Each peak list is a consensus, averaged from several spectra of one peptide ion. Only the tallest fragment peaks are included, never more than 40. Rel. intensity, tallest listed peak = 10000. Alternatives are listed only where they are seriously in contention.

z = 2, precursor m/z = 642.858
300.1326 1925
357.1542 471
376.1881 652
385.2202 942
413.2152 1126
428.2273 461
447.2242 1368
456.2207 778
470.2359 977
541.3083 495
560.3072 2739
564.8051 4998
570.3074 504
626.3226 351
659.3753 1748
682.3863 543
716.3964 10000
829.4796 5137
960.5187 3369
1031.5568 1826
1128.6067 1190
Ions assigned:
- y3 +SNR, 376.1881
- y4 +A, 447.2242
- y5 +L, 560.3072
- y6 +V, 659.3753
- y7 +G, 716.3964
- y8 +I, 829.4796
- y9 +M, 960.5187
- y10 +A, 1031.5568
- y11 +P, 1128.6067
- y11(2+), 564.8051
- b5, 456.2207
- b7 +IG, 626.3226
- a5, 428.2273
- int PAM, 300.1326
- int PAMI, 413.2152
- int PAMIG, 470.2359
Putative IDs:
  GVPAMIGVLASNR - 0.99
Modifications: none
Molecular formula: C55H97N17O16S
Monoisotopic mass: 1283.7020 Da
Bond coverage: 9 of 12
Order not shown by the fragments: G1-V2, S11-R13

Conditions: organism=Zea mays. Ion dissociation was performed by CID.